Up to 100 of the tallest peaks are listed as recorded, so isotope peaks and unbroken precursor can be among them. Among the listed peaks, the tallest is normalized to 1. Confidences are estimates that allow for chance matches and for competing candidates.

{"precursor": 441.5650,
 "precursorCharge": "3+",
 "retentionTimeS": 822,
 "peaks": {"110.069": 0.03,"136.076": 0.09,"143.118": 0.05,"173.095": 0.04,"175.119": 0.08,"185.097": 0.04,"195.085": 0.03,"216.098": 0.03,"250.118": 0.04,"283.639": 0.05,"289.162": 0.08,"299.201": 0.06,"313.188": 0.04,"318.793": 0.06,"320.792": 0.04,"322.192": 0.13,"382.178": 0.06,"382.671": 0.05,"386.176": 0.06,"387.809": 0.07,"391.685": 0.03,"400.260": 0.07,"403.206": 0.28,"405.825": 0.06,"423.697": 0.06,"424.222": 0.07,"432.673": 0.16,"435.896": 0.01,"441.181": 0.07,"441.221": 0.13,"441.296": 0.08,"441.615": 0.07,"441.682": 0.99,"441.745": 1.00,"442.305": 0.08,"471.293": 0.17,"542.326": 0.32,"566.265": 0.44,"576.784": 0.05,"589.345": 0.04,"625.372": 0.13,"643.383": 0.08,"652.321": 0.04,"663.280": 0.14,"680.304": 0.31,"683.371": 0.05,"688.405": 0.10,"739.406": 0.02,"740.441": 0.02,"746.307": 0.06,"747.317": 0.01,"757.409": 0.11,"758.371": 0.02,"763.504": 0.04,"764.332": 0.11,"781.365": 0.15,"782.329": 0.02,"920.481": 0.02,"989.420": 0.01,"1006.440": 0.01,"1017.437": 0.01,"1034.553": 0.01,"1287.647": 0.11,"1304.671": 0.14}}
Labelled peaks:
| m/z | ion |
|---|---|
| 136.08 | imm. Y |
| 175.12 | y1 |
| 216.10 | internal-TN |
| 283.64 | y4^2 |
| 289.16 | y2 |
| 313.19 | b7-18^2 |
| 322.19 | b7^2 |
| 382.18 | y6-18^2 |
| 382.67 | y6-17^2 |
| 386.18 | y3-17 |
| 400.26 | b4 |
| 403.21 | y3 |
| 435.90 | p-17^3 |
| 471.29 | b5 |
| 542.33 | b6 |
| 566.27 | y4 |
| 625.37 | b7-18 |
| 643.38 | b7 |
| 663.28 | y5-17 |
| 680.30 | y5 |
| 739.41 | b8-18 |
| 757.41 | b8 |
| 764.33 | y6-17 |
| 781.37 | y6 |
| 920.48 | b9 |
Possible identities:
  KAVTAATNYNNR, 0.99
Chemical formula: C55H91N19O19; Mass error: -0.5 ppm; Intensity explained: 43%; Bonds covered: 8 of 11; Observed mass: 1321.673 Da; Residues the ladder does not order: K1-T4

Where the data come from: Sample organism: Actinidia chinensis. Recorded for this sample: material: extracellular vesicles from pollen; treatment: germinated pollen; medium: germination medium (10% sucrose, boric acid, calcium nitrate). Digest: trypsin. Recorded on TripleTOF 6600.